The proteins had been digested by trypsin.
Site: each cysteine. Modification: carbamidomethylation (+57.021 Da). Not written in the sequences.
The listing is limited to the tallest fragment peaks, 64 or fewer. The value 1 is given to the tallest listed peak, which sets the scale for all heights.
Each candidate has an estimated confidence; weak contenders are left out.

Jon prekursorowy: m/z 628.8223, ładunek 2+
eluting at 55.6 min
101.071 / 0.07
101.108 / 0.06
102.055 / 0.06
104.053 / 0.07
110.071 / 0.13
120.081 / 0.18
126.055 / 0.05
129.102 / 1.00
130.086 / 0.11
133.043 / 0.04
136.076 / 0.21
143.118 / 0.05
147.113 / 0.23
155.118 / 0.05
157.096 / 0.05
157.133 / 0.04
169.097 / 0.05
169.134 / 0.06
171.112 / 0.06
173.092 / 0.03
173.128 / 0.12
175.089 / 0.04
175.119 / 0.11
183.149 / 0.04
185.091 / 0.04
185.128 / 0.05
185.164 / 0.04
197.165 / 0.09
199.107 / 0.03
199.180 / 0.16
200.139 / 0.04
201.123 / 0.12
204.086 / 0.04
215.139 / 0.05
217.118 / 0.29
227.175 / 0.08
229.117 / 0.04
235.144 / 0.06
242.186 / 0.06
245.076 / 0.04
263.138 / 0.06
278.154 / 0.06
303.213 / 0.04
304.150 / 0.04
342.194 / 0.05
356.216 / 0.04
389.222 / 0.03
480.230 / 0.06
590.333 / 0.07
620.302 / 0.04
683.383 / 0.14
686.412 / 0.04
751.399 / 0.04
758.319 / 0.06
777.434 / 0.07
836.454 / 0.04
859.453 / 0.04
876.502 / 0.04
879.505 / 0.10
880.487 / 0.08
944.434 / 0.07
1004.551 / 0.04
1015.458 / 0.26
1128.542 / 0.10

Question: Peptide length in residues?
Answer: 11 residues.

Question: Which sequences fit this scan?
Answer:
1. KIASVYDMAMK, probability 99%

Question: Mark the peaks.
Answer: y1 (147.11), y2 (278.15), y4 (480.23), y6 (758.32), y9 (1015.46), y10 (1128.54), b2 (242.19), y1-H2O (129.10), y1-NH3 (130.09), a1 (101.11), imm(M) (104.05), imm(Y) (136.08)